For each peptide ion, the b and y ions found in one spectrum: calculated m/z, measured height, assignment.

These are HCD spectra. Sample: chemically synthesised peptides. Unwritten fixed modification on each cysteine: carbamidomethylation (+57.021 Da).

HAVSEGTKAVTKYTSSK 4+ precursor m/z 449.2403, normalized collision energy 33
147.113	897 y1
209.103	835 b2
234.145	340 y2
293.148	62 y5²⁺
308.172	309 b3
321.177	474 y3
357.195	41 y6²⁺
395.204	237 b4
405.709	62 b8²⁺
407.719	62 y7²⁺
422.225	897 y4
424.238	165 y12³⁺
441.227	454 b9²⁺
458.245	93 b13³⁺
490.762	155 b10²⁺
492.772	175 y9²⁺
496.263	93 y14³⁺
520.939	41 b15³⁺
524.246	134 b5
541.285	546 b11²⁺
556.819	82 y10²⁺
581.268	124 b6
585.288	1000 y5
605.333	165 b12²⁺
635.854	144 y12²⁺
682.315	165 b7
686.865	41 b13²⁺
700.375	474 y13²⁺
713.383	124 y6
743.891	247 y14²⁺
810.410	52 b8
814.430	165 y7
913.499	62 y8
984.536	62 y9

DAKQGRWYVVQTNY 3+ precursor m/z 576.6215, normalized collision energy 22
182.081	742 y1
296.124	290 y2
397.172	161 y3
443.225	97 b4
503.249	65 b8²⁺
525.230	32 y4
552.783	419 b9²⁺
602.317	709 b10²⁺
666.346	1000 b11²⁺
716.870	452 b12²⁺
773.892	807 b13²⁺

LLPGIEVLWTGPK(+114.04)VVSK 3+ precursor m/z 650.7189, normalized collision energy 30
147.113	70 y1
227.175	410 b2
234.145	230 y2
333.213	130 y3
386.240	280 y6²⁺
414.751	380 y7²⁺
432.282	70 y4
465.274	280 y8²⁺
558.314	130 y9²⁺
614.856	40 y10²⁺
664.390	30 y11²⁺
674.420	40 y5
722.445	30 b7
728.912	50 y12²⁺
771.472	410 y6
785.454	40 y13²⁺
813.964	70 y14²⁺
828.494	790 y7
862.491	1000 y15²⁺
919.033	20 y16²⁺
929.541	610 y8
1115.621	410 y9
1228.705	170 y10
1327.773	50 y11
1456.816	20 y12

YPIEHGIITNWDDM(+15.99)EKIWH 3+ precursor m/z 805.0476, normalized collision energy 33
156.077	1000 y1
261.123	160 b2
342.156	310 y2
349.169	20 b6²⁺
374.207	40 b3
405.711	30 b7²⁺
430.210	40 y6²⁺
455.240	110 y3
487.724	50 y7²⁺
503.250	90 b4
512.777	30 b9²⁺
545.237	30 y8²⁺
583.335	70 y4
638.277	70 y9²⁺
640.309	110 b5
695.298	20 y10²⁺
697.330	140 b6
712.378	70 y5
720.351	30 b12²⁺
745.822	30 y11²⁺
810.414	280 b7
859.413	40 y6
887.417	40 y14²⁺
923.499	160 b8
955.946	40 y15²⁺
974.440	80 y7
979.951	20 b16²⁺
1024.546	40 b9
1036.493	40 b17²⁺
1089.467	90 y8
1138.589	130 b10
1275.546	50 y9
1554.722	20 b13

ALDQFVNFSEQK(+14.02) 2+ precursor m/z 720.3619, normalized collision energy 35
161.128	130 y1
185.128	510 b2
289.187	580 y2
300.155	240 b3
418.230	160 y3
428.214	90 b4
505.262	490 y4
575.282	70 b5
652.330	400 y5
674.351	10 b6
766.373	1000 y6
865.441	890 y7
1012.510	600 y8
1140.568	100 y9
1255.595	180 y10

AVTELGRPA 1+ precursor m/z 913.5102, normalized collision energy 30
171.113	50 b2
187.108	160 y2
272.160	60 b3
400.230	70 y4
401.203	270 b4
513.314	460 y5
514.287	150 b5
571.309	60 b6
642.357	70 y6
727.410	1000 b7
743.405	40 y7
824.462	170 b8
842.473	390 y8

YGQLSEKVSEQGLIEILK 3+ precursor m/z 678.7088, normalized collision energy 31
147.113	290 y1
187.144	20 y3²⁺
221.092	380 b2
260.197	320 y2
349.151	1000 b3
373.281	240 y3
462.235	140 b4
502.324	300 y4
549.267	30 b5
561.277	20 b10²⁺
615.408	360 y5
625.307	70 b11²⁺
653.817	60 b12²⁺
678.309	20 b6
678.909	350 y12²⁺
710.359	30 b13²⁺
728.492	120 y6
743.430	170 y13²⁺
785.513	630 y7
786.946	620 y14²⁺
806.404	60 b7
831.423	150 b15²⁺
843.488	500 y15²⁺
887.965	60 b16²⁺
905.473	120 b8
907.517	90 y16²⁺
913.572	250 y8
936.028	440 y17²⁺
992.505	50 b9
1042.614	110 y9
1121.547	50 b10
1129.646	460 y10
1228.715	190 y11

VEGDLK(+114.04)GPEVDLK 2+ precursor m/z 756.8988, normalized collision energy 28
147.113	60 y1
229.118	70 b2
260.197	100 y2
286.140	20 b3
375.224	60 y3
401.167	70 b4
474.292	40 y4
514.251	20 b5
556.819	30 y9²⁺
614.333	20 y10²⁺
642.843	80 y11²⁺
700.388	110 y6
707.365	40 y12²⁺
757.409	1000 y7
999.547	140 y8
1112.631	40 y9
1138.574	30 b10
1253.601	40 b11
1284.679	80 y11

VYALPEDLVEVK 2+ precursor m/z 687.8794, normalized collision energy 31
147.113	20 y1
246.181	20 y2
263.139	490 b2
334.176	710 b3
375.224	40 y3
447.260	30 b4
464.753	150 y8²⁺
474.292	30 y4
521.295	30 y9²⁺
587.376	40 y5
702.403	30 y6
831.446	20 y7
928.499	1000 y8
1041.583	130 y9
1112.620	290 y10
1275.683	20 y11

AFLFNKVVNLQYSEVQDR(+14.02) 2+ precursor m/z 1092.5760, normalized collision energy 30
189.135	260 y1
219.113	310 b2
304.162	20 y2
332.197	390 b3
531.289	100 y4
576.288	30 y9²⁺
593.308	100 b5
721.403	110 b6
747.363	200 y6
796.426	140 y13²⁺
820.472	420 b7
853.447	150 y14²⁺
910.427	240 y7
919.540	190 b8
926.981	130 y15²⁺
983.523	80 y16²⁺
1033.583	30 b9
1038.485	440 y8
1057.057	20 y17²⁺
1146.667	50 b10
1151.569	270 y9
1265.612	660 y10
1364.680	1000 y11
1463.749	620 y12
1591.844	100 y13
1705.887	100 y14

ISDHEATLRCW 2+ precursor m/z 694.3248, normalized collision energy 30
201.123	40 b2
205.097	240 y1
365.128	160 y2
453.209	280 b4
512.265	120 b9²⁺
521.229	200 y3
536.753	920 y8²⁺
582.252	400 b5
592.280	200 b10²⁺
594.267	440 y9²⁺
634.313	200 y4
637.783	920 y10²⁺
653.289	160 b6
735.361	360 y5
754.337	80 b7
806.398	1000 y6
935.440	800 y7
1023.522	80 b9
1072.499	120 y8
1187.526	120 y9
1274.558	80 y10